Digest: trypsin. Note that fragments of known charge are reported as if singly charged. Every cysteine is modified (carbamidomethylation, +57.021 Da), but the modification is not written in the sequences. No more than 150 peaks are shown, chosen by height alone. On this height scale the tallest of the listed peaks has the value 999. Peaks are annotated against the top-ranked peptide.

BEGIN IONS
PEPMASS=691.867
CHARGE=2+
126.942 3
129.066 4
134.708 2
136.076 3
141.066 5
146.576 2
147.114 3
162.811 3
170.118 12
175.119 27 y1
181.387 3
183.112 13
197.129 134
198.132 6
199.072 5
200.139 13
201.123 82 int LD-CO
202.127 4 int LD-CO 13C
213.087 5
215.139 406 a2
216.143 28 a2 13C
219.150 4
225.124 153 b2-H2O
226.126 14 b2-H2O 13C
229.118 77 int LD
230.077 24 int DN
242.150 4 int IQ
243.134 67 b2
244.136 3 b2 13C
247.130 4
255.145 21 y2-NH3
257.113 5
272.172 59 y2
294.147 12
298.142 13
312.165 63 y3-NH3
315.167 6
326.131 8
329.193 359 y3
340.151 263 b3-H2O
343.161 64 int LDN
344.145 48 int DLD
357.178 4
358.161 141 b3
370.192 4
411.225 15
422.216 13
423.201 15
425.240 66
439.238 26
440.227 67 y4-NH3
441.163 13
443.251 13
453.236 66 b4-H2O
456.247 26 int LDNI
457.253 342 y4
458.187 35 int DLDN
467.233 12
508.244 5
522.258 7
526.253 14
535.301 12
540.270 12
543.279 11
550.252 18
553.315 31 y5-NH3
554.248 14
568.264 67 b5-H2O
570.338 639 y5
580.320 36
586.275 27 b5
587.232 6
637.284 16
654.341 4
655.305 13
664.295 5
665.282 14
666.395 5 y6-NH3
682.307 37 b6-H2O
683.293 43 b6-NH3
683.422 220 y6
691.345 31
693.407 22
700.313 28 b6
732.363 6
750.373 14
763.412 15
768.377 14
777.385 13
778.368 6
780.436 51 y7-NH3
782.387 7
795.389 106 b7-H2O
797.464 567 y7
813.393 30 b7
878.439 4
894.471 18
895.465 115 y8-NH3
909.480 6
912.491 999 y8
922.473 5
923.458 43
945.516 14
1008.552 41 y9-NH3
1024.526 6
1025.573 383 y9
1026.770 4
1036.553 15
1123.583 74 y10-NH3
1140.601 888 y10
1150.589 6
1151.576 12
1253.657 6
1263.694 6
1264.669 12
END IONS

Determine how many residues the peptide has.
The peptide has 12 residues.

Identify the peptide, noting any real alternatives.
ELDLDNIIQGPR [0.99]

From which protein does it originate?
TP53-binding protein 1 isoform X1 (LOC118274254, A0A9R0EP18, Spodoptera frugiperda), residues 817 to 828; number of other genes with the same peptide: 2.

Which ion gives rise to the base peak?
The signal at m/z 912.491 is annotated y8: the last 8 residues (DNIIQGPR), charge 1+.

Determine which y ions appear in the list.
y1, y2, y3, y4, y5, y6, y7, y8, y9 and y10.

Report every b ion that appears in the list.
b2, b3, b5, b6 and b7.